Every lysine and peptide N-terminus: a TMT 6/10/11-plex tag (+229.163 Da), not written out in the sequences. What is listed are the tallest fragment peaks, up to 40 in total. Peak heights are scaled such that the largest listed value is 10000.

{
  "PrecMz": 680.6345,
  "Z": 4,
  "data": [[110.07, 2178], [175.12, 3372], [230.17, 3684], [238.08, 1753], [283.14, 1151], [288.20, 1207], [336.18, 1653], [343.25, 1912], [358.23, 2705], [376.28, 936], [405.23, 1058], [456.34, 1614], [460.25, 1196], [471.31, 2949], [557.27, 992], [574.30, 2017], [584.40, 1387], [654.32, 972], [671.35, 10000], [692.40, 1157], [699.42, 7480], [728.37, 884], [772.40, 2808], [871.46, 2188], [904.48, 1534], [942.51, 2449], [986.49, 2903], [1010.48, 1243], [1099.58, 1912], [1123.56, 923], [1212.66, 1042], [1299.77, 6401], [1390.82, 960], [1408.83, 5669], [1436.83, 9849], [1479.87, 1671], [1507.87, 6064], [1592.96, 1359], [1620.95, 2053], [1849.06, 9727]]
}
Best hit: QIIDQDKHALLDVTPNAVDR (confident, 99%)
Modifications: only the fixed ones; Formula: C113[13C]8H201N31[15N]2O37; Calculated mass: 2718.5070 Da; Species: Canis lupus; Residues the ladder does not order: Q5-D6, A17-D19
Assignments:
175.12: y1
460.25: y4
574.30: y5
671.35: y6
336.18: y6^2
772.40: y7
871.46: y8
986.49: y9
1099.58: y10
1212.66: y11
358.23: b1
471.31: b2
584.40: b3
699.42: b4
942.51: b6
1299.77: b7
1436.83: b8
1507.87: b9
1620.95: b10
1849.06: b12
557.27: y5-NH3
654.32: y6-NH3
1408.83: a8
1479.87: a9
1592.96: a10
283.14: int. PNA
110.07: Imm-H
230.17: tag ion

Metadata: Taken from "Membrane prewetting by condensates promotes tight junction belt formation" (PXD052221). Source species: Canis lupus familiaris. Experimental condition: strain: MDCK-II. Digested with trypsin. Data were collected on Orbitrap Fusion Lumos.